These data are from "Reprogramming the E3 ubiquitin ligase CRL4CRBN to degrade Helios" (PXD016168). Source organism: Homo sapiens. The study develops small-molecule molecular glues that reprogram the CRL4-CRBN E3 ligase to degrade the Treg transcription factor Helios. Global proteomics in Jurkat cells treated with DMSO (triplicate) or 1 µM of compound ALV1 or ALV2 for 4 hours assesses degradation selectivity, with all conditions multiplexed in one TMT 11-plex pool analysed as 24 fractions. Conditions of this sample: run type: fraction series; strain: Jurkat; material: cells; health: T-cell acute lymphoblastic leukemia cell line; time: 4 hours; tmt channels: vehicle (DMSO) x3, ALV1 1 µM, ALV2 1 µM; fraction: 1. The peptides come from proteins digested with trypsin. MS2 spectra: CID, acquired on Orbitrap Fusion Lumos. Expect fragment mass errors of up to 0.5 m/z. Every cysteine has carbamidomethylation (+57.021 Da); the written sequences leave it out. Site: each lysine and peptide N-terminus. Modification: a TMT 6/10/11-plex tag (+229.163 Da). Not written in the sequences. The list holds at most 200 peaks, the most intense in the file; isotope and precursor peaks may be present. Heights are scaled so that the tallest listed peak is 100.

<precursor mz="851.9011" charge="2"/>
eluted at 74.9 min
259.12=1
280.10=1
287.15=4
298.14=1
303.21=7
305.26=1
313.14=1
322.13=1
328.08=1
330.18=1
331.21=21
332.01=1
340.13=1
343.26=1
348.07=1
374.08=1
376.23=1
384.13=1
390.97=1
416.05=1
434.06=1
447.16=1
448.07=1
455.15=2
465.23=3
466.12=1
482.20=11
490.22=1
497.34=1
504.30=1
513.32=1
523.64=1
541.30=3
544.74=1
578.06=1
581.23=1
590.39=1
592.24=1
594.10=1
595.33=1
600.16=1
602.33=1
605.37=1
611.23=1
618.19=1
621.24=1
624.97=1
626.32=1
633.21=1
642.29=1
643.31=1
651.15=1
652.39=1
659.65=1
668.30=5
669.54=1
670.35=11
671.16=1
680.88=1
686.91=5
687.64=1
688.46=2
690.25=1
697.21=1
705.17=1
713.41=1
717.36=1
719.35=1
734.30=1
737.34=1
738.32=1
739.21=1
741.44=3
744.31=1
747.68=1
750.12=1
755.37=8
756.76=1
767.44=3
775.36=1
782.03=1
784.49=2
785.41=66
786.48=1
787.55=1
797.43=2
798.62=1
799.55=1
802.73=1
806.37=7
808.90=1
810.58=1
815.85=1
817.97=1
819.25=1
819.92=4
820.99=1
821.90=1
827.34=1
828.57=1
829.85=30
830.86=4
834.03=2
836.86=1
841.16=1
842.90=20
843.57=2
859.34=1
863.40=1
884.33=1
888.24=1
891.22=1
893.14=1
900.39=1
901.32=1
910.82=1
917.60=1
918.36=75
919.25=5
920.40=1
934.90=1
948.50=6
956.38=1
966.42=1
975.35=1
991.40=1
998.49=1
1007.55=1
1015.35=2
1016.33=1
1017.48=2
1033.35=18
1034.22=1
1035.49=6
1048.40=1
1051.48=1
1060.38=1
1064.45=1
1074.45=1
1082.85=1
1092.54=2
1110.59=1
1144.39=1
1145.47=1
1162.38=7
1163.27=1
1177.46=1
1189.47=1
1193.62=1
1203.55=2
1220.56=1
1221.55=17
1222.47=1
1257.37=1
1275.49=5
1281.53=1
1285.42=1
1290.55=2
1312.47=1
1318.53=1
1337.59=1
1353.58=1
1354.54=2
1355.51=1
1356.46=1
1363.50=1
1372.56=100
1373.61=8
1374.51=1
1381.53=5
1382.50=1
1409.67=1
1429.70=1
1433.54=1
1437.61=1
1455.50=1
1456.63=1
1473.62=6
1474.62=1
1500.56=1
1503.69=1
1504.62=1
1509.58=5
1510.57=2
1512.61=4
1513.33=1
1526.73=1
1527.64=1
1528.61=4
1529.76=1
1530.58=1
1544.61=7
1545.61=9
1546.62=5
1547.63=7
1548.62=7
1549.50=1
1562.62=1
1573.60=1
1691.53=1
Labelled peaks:
mz,ion
303.21,a1
331.21,b1
465.23,y3-NH3
466.12,y3-NH3 13C
482.20,y3
541.30,b3
668.30,y5
670.35,b4
671.16,b4 13C
686.91,y11(2+)
755.37,y6
767.44,b5-H2O
785.41,b5
786.48,b5 13C
842.90,prec-H2O(2+)
918.36,y7
919.25,y7 13C
948.50,b6
1033.35,y8
1034.22,y8 13C
1035.49,b7
1092.54,b8
1162.38,y9
1163.27,y9 13C
1203.55,b9-H2O
1221.55,b9
1222.47,b9 13C
1275.49,y10
1372.56,y11
1373.61,y11 13C
1381.53,b10
1382.50,b10 13C
1528.61,b11
1529.76,b11 13C
Likeliest peptide: TPLEDYSGECFR, probability 0.99
Mods: only the fixed ones | Elemental formula: C71[13C]4H112N17[15N]O25S | Monoisotopic mass: 1701.7871 Da | Explained intensity: 68% | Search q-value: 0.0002 | Neutral mass: 1701.788 Da